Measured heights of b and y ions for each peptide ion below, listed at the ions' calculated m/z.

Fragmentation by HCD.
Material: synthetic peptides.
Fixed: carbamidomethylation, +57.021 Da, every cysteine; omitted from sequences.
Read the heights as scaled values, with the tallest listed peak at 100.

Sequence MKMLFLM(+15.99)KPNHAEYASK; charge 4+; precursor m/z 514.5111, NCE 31
147.11 | 97 y1
234.14 | 48 y2
260.14 | 30 b2
305.18 | 21 y3
391.18 | 18 b3
403.20 | 10 y7++
460.22 | 9 y8++
463.24 | 8 b11+++
468.25 | 42 y4
468.90 | 7 y12+++
486.92 | 8 b12+++
504.27 | 17 b4
508.74 | 52 y9++
517.93 | 29 y13+++
529.93 | 9 b13+++
555.62 | 22 y14+++
572.79 | 40 y10++
597.29 | 51 y5
636.98 | 8 b16+++
642.00 | 57 y16+++
646.31 | 67 y11++
651.34 | 27 b5
668.33 | 45 y6
694.36 | 20 b11++
702.85 | 60 y12++
764.42 | 8 b6
776.38 | 100 y13++
794.40 | 8 b13++
805.38 | 13 y7
832.93 | 36 y14++
898.45 | 18 y15++
911.45 | 12 b15++
911.46 | 12 b7
1016.48 | 58 y9
1144.57 | 11 y10

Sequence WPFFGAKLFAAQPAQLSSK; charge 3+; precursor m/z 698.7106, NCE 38
147.11 | 17 y1
234.14 | 11 y2
284.14 | 7 b2
321.18 | 23 y3
365.71 | 12 y7++
431.21 | 12 b3
434.26 | 21 y4
562.32 | 12 y5
633.36 | 13 y6
706.33 | 3 b6
730.41 | 100 y7
730.42 | 100 y14++
834.43 | 2 b7
858.47 | 6 y8
929.51 | 17 y9
1000.54 | 12 y10
1147.61 | 13 y11
1260.69 | 6 y12

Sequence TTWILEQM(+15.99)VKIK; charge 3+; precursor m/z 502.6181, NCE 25
147.11 | 7 y1
203.10 | 31 b2
260.20 | 4 y2
381.73 | 3 y6++
388.29 | 2 y3
389.18 | 5 b3
446.25 | 5 y7++
487.36 | 2 y4
502.79 | 60 y8++
559.34 | 39 y9++
615.35 | 35 b5
634.40 | 3 y5
652.38 | 100 y10++
702.90 | 10 y11++
762.45 | 3 y6
891.50 | 6 y7
1004.58 | 11 y8

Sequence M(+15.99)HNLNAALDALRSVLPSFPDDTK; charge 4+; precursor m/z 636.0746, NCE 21
248.16 | 11 y2
288.14 | 10 y5++
313.64 | 4 b5++
349.16 | 13 b6++
361.67 | 4 y6++
384.68 | 11 b7++
441.22 | 8 b8++
453.71 | 100 y8++
498.73 | 6 b9++
508.26 | 7 b14+++
510.26 | 9 y9++
545.96 | 13 b15+++
575.27 | 42 y5
591.98 | 5 y16+++
603.31 | 4 y11++
607.32 | 6 b17+++
668.84 | 5 b12++
697.31 | 9 b6
712.36 | 9 b13++
722.34 | 8 y6
737.90 | 9 y13++
761.89 | 44 b14++
768.35 | 18 b7
773.42 | 6 y14++
809.37 | 9 y7
818.44 | 91 b15++
830.93 | 25 y15++
887.47 | 18 y16++
906.42 | 47 y8
910.48 | 8 b17++

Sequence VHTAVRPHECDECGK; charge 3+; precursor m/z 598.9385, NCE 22
237.13 | 44 b2
338.18 | 5 b3
364.16 | 2 y3
493.21 | 3 y4
651.80 | 4 b11++
693.80 | 4 y11++
716.33 | 1 b12++
729.32 | 15 y12++
779.84 | 100 y13++
824.85 | 1 b14++
848.37 | 1 y14++

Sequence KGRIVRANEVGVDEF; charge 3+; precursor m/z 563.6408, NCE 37
166.09 | 100 y1
295.13 | 1 y2
342.22 | 3 b3
355.74 | 4 b6++
448.28 | 5 b8++
512.80 | 28 b9++
562.34 | 6 b10++
590.85 | 51 b11++
640.38 | 17 b12++
697.90 | 100 b13++
762.42 | 14 b14++

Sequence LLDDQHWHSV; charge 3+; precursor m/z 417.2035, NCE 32
118.09 | 37 y1
205.12 | 100 y2
227.18 | 10 b2
333.16 | 6 y5++
342.18 | 47 y3
454.70 | 15 y7++
512.22 | 32 y8++
528.26 | 28 y4
568.76 | 20 y9++
665.32 | 21 y5
793.37 | 4 y6
908.40 | 12 y7
1023.43 | 15 y8

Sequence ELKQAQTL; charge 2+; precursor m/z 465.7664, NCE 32
132.10 | 71 y1
233.15 | 100 y2
243.13 | 6 b2
349.70 | 1 b6++
361.21 | 2 y3
371.23 | 5 b3
400.22 | 1 b7++
499.29 | 11 b4
560.30 | 1 y5
570.32 | 21 b5
688.40 | 28 y6
698.38 | 12 b6
799.43 | 4 b7
801.48 | 2 y7